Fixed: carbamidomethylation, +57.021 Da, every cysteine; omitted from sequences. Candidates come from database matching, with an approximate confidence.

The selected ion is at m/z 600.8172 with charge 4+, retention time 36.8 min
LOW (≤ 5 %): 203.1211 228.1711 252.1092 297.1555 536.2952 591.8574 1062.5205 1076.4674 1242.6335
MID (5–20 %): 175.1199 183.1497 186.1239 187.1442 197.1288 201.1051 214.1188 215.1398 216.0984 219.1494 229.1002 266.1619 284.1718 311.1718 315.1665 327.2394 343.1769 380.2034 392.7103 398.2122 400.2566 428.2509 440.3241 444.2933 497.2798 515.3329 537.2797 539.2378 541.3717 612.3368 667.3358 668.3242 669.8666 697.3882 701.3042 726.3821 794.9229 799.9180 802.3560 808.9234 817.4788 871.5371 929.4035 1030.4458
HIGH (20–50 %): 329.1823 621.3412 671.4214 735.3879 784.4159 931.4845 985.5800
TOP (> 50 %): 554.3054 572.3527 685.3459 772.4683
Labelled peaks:
mz,ion
186.1239,int(VN-CO)
187.1442,int(LT-CO)
197.1288,int(LT-H2O)
201.1051,int(PM-CO)
214.1188,int(VN)
215.1398,int(LT)
228.1711,b2
229.1002,int(PM)
252.1092,int(NH)
266.1619,y2-H2O
284.1718,y2
327.2394,b3
343.1769,y6²⁺
380.2034,y3-H2O
392.7103,y7²⁺
398.2122,y3
440.3241,b4
497.2798,y4
537.2797,y5-NH3
541.3717,b5
554.3054,y5
612.3368,b12-H2O²⁺
621.3412,b12²⁺
669.8666,b13²⁺
685.3459,y6
726.3821,b14-H2O²⁺
735.3879,b14²⁺
784.4159,y7
799.9180,b15-H2O²⁺
808.9234,b15²⁺
931.4845,y8
1062.5205,y9
Top candidate: KVVLTGPSKDDTPMFVMGVNHK, probability 99%
Modifications: none; Molecular formula: C106H174N28O31S2; Bonds covered: 13 of 21; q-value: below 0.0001; Protein match: Glyceraldehyde-3-phosphate dehydrogenase (gapA, A0A6L9JG18); Organism: Photorhabdus laumondii; Observed mass: 2399.240 Da

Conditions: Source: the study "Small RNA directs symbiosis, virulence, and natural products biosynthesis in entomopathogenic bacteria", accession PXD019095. The sample was taken from Photorhabdus laumondii. The peptides come from proteins digested with trypsin. Instrument: Q Exactive.